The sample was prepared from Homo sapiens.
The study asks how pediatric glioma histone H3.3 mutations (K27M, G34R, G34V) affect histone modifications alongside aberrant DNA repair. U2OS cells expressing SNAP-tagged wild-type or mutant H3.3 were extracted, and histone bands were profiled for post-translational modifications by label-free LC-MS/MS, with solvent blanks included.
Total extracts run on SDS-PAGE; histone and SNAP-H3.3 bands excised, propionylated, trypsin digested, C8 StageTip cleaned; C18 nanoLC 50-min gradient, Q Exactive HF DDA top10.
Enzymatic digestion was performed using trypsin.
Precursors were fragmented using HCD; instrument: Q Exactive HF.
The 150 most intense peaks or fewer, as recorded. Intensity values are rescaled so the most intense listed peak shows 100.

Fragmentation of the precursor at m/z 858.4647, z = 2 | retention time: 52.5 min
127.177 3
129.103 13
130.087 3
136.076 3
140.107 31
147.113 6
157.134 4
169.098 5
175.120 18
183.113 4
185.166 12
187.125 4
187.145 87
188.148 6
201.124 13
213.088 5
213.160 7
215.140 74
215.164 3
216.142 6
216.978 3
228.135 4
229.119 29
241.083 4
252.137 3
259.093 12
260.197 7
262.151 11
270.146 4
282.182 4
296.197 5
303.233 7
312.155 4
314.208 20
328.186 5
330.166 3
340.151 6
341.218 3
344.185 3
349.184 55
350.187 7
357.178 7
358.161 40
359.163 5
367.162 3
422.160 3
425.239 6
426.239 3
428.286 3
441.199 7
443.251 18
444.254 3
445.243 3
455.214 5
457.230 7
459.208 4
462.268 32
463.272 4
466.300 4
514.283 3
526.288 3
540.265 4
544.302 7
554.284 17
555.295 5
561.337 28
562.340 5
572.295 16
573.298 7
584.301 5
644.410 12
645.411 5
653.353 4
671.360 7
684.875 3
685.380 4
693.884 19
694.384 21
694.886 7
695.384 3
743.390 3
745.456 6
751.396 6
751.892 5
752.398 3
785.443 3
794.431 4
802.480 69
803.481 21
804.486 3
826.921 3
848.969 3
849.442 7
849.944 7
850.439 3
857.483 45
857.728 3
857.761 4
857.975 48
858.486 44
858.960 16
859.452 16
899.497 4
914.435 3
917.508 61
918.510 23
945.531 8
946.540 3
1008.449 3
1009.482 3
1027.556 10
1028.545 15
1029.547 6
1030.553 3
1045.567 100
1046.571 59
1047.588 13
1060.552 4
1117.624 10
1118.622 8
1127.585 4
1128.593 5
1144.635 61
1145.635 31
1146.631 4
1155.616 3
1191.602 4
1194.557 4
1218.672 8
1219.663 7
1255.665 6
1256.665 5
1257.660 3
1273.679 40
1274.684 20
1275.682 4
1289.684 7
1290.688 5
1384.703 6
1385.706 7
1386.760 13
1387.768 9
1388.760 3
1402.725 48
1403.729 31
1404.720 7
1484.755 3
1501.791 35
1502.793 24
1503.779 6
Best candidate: TIVEEVQDGK(prop)VISSR, highly likely
Chemical formula: C73H126N20O27; Precursor mass error: +2.7 ppm; Bonds covered: 13 of 14; Source protein: Keratin, type I cytoskeletal 17 (KRT17, Q04695); Residues: 410-424; Taxon: Homo sapiens; Measured neutral mass: 1714.915 Da
Fragment ions:
* 175.120 = y1
* 183.113 = int IS-H2O
* 185.166 = int IV-CO
* 187.145 = a2
* 188.148 = a2 iso1
* 201.124 = int IS
* 213.160 = int IV
* 215.140 = b2
* 216.142 = b2 iso1
* 228.135 = int VQ
* 229.119 = int VE
* 241.083 = int EE-H2O
* 259.093 = int EE
* 262.151 = y2
* 296.197 = b3-H2O
* 314.208 = b3
* 340.151 = int VEE-H2O
* 341.218 = int GK(prop)V
* 349.184 = y3
* 350.187 = y3 iso1
* 357.178 = int EVQ
* 358.161 = int VEE
* 359.163 = int VEE iso1
* 425.239 = b4-H2O
* 426.239 = b4-H2O iso1
* 443.251 = b4
* 444.254 = y4-H2O
* 445.243 = y4-NH3
* 457.230 = int VEEV
* 462.268 = y4
* 463.272 = y4 iso1
* 514.283 = y9-H2O^2+
* 544.302 = a5
* 554.284 = b5-H2O
* 561.337 = y5
* 562.340 = y5 iso1
* 572.295 = b5
* 573.298 = b5 iso1
* 653.353 = b6-H2O
* 671.360 = b6
* 745.456 = y6
* 751.396 = y13^2+
* 751.892 = y13^2+ iso1
* 752.398 = y13^2+ iso2
* 802.480 = y7
* 803.481 = y7 iso1
* 804.486 = y7 iso2
* 899.497 = y8-H2O
* 917.508 = y8
* 918.510 = y8 iso1
* 1027.556 = y9-H2O
* 1028.545 = y9-NH3
* 1029.547 = y9-NH3 iso1
* 1030.553 = y9-NH3 iso2
* 1045.567 = y9
* 1046.571 = y9 iso1
* 1144.635 = y10
* 1145.635 = y10 iso1
* 1146.631 = y10 iso2
* 1255.665 = y11-H2O
* 1256.665 = y11-H2O iso1
* 1257.660 = y11-H2O iso2
* 1273.679 = y11
* 1274.684 = y11 iso1
* 1275.682 = y11 iso2
* 1384.703 = y12-H2O
* 1385.706 = y12-NH3
* 1402.725 = y12
* 1403.729 = y12 iso1
* 1484.755 = y13-NH3
* 1501.791 = y13
* 1502.793 = y13 iso1